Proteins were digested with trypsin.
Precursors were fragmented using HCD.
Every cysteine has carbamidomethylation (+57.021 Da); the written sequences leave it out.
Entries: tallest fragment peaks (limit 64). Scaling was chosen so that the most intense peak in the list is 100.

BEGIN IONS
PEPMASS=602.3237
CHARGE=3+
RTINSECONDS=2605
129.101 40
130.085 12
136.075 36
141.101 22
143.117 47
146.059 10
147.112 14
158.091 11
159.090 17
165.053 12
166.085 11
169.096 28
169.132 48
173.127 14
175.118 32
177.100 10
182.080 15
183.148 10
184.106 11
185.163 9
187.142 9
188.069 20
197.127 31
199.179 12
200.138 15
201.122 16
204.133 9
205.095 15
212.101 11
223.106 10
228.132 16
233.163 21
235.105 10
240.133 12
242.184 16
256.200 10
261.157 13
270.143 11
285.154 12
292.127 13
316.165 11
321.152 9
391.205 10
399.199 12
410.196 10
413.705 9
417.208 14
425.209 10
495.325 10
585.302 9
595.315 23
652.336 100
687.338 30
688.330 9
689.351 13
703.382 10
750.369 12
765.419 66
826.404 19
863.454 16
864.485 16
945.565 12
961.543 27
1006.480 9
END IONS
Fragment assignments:
- immonium Y, 136.08
- a2, 141.10
- y1-NH3, 158.09
- b2, 169.10
- y1, 175.12
- int LGG, 228.13
- int TPA, 270.14
- b3, 316.17
- y2-NH3, 321.15
- b4-H2O, 399.20
- b4, 417.21
- y3, 425.21
- b6, 585.30
- y5, 595.32
- y6, 652.34
- y7, 765.42
- b9-H2O, 826.40
- y8, 864.49
- y9, 961.54
Peptide call: PAFTPATGTPVLGGLSYR, near certain
PTMs: none; Molecular formula: C83H129N21O24; Calculated mass: 1803.9519 Da; Error: -1.5 ppm; Intensity explained: 41%; Bonds covered: 11 of 17; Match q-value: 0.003; Cleavage: one end was not made by the enzyme; Order not fixed by the main ion series: P1-A2, P5-A6, T7-T9, G14-L15, S16-Y17